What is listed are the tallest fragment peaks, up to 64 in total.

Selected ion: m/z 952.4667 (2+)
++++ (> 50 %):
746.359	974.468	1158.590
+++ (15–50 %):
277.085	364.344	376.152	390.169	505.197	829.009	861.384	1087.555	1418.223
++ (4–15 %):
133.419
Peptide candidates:
#1 DLM[+15.9949]ELQALIDSHFEAR - 0.90
PTMs: oxidation on M3
Backbone bonds with an ion: 6 of 15
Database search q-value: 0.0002
Source protein: Troponin T, fast skeletal muscle (Tnnt3, Q9QZ47)
Residues whose order the peaks leave open: D1-M3, L5-A7, S11-R16
Assignments:
  746.359 y6
  974.468 y8
  861.384 y7
  1087.555 y9
  505.197 b4
  390.169 internal LM[+15.9949]E
  376.152 b3
  277.085 internal M[+15.9949]E

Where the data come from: The analysed material came from Mus musculus. Sample details: material: soleus muscle fiber sarcoplasm, laser-microdissected; extract: tryptic digest. The proteins underwent trypsin digestion. Mass spectrometer used: Q Exactive.